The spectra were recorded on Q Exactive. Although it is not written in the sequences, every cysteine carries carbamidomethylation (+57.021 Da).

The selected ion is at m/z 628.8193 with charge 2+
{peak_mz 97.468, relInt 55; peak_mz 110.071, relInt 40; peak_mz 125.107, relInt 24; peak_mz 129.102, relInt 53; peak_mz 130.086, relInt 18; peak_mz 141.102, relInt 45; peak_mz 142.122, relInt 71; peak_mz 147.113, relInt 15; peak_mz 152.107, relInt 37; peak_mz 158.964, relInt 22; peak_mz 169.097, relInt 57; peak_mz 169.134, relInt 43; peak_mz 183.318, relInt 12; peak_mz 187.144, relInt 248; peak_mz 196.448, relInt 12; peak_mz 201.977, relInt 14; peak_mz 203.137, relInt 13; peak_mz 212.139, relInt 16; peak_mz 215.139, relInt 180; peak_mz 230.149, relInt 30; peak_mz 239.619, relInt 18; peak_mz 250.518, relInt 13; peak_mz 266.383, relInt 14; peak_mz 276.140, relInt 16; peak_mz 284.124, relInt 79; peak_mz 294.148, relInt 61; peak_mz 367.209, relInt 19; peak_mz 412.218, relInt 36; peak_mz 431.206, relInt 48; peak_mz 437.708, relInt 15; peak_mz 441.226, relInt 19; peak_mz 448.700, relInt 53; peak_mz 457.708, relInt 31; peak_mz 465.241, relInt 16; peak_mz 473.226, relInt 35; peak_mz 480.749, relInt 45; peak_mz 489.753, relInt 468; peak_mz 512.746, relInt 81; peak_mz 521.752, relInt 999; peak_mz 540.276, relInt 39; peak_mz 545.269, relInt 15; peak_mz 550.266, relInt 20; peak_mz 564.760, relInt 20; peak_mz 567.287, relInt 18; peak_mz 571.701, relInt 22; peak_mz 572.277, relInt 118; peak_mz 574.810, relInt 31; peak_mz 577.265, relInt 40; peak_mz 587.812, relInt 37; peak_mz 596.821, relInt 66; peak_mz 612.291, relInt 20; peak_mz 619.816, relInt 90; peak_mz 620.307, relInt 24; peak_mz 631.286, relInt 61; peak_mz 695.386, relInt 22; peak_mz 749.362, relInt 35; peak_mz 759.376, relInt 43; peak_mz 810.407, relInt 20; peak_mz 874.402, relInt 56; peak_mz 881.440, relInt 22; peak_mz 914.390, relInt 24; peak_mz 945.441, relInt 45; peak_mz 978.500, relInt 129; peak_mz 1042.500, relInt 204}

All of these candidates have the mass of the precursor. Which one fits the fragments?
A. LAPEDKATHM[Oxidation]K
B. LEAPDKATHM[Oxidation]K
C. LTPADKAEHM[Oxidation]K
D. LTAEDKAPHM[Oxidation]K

Option C.

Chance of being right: 99%
Peak assignments:
110.071 → immonium H
129.102 → y1-H2O
130.086 → y1-NH3
141.102 → int PA-CO
147.113 → y1
169.097 → int PA
187.144 → a2
215.139 → b2
230.149 → y2-CH4SO
276.140 → y2-H2O
284.124 → int PAD
294.148 → y2
367.209 → y3-CH4SO
412.218 → int PADK
431.206 → y3
437.708 → y7^2+
441.226 → y8-CH4SO^2+
473.226 → y8^2+
489.753 → y9-CH4SO^2+
512.746 → y9-H2O^2+
521.752 → y9^2+
540.276 → y10-CH4SO^2+
567.287 → y5-CH4SO
572.277 → y10^2+
596.821 → parent-CH4SO^2+
612.291 → int PADKAE
619.816 → parent-H2O^2+
620.307 → parent-NH3^2+
631.286 → y5
695.386 → y6-CH4SO
759.376 → y6
810.407 → y7-CH4SO
874.402 → y7
881.440 → y8-CH4SO
945.441 → y8
978.500 → y9-CH4SO
1042.500 → y9